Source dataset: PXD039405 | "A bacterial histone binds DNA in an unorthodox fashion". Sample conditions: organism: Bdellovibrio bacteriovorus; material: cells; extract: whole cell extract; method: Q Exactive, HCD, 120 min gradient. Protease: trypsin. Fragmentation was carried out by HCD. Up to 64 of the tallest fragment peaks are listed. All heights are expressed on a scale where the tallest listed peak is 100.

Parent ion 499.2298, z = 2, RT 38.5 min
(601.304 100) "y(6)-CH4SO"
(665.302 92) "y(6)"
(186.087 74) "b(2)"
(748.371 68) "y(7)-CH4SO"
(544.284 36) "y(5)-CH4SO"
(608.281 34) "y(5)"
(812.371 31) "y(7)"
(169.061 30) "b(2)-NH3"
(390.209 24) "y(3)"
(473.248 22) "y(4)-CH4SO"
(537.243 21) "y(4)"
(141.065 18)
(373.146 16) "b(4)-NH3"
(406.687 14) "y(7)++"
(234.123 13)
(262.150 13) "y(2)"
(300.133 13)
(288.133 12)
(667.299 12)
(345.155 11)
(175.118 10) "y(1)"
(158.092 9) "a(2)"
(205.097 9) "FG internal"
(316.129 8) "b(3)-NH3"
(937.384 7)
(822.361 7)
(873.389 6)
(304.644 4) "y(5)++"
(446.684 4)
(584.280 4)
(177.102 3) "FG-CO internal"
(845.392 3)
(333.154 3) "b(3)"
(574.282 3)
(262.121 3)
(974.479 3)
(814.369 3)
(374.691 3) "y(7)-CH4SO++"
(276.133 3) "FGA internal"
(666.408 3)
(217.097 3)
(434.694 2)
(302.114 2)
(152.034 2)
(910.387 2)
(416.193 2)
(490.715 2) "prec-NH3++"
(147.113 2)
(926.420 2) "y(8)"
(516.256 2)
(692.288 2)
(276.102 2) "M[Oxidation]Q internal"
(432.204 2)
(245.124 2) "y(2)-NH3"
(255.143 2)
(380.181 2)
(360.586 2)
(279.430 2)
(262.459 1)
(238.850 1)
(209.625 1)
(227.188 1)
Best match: ANFGAM[Oxidation]QSR [99%]
Modified residues: oxidation on M6 | Formula: C40H64N14O14S | Theoretical neutral mass: 996.4447 Da | Mass error: +0.3 ppm | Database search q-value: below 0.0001 | Observed mass: 996.445 Da